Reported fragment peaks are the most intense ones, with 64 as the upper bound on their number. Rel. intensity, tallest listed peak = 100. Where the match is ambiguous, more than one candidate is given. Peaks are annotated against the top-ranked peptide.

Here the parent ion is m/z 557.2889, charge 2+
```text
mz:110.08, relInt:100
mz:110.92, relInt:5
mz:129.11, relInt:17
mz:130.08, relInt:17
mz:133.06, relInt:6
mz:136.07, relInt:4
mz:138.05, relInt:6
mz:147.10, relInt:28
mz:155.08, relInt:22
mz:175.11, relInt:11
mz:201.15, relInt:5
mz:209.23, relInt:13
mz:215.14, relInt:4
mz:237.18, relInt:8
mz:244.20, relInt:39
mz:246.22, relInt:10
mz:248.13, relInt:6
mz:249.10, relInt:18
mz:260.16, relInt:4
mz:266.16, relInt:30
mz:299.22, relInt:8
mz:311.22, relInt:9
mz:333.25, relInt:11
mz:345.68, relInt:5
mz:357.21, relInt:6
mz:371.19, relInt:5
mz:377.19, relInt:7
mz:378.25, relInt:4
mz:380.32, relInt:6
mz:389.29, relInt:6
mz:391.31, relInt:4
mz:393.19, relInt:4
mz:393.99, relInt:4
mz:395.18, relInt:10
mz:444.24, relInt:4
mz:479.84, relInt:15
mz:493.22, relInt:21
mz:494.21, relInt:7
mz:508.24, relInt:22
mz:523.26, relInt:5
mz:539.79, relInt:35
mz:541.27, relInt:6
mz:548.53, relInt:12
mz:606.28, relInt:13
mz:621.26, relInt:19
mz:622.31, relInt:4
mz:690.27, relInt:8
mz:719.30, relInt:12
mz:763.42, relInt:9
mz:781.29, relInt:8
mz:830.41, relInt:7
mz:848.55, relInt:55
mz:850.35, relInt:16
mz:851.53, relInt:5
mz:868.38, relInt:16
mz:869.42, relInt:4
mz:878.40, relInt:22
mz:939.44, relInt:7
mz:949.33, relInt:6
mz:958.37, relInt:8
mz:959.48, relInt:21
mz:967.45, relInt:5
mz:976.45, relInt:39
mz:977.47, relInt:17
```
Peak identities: {"y1-H2O": 129.11, "y1": 147.10, "y2": 246.22, "b2-H2O": 248.13, "b2-NH3": 249.10, "b2": 266.16, "b5++": 311.22, "y3": 333.25, "b3-H2O": 377.19, "b3": 395.18, "y8-H2O++": 479.84, "y4": 493.22, "y4 isotope": 494.21, "b4": 508.24, "precursor-H2O++": 548.53, "y5": 606.28, "b5": 621.26, "b5 isotope": 622.31, "y6": 719.30, "b6-H2O": 763.42, "b6": 781.29, "y7-H2O": 830.41, "y7": 848.55, "b7-H2O": 850.35, "b7-H2O isotope": 851.53, "b7": 868.38, "b7 isotope": 869.42, "a8": 939.44, "y8-NH3": 959.48, "b8": 967.45, "y8": 976.45, "y8 isotope": 977.47}
ID: HQELLC(cam)SVK
Chance of being right: 0.99
Mods: carbamidomethylation on C6 | Formula: C47H80N14O15S | Calculated monoisotopic mass: 1112.5648 Da | Precursor mass error: -1.4 ppm | Matched intensity: 55% | Bond coverage: 8 of 8 | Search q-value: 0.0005 | Source protein: Zinc finger and BTB domain-containing protein 21 (ZBTB21, Q9ULJ3) | Protein positions: 927-935 | Organism: Homo sapiens | Precursor neutral mass: 1112.563 Da | Order not shown by the fragments: none

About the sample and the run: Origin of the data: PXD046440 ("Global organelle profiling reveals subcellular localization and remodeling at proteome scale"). Species listed for the study: Homo sapiens and Human coronavirus OC43. Recorded for this sample: strain: HEK293; material: cells. For digestion, trypsin was used. Spectra from Orbitrap Fusion Lumos, fragmentation method HCD. Fragment masses are of low resolution, good to about 0.5 m/z.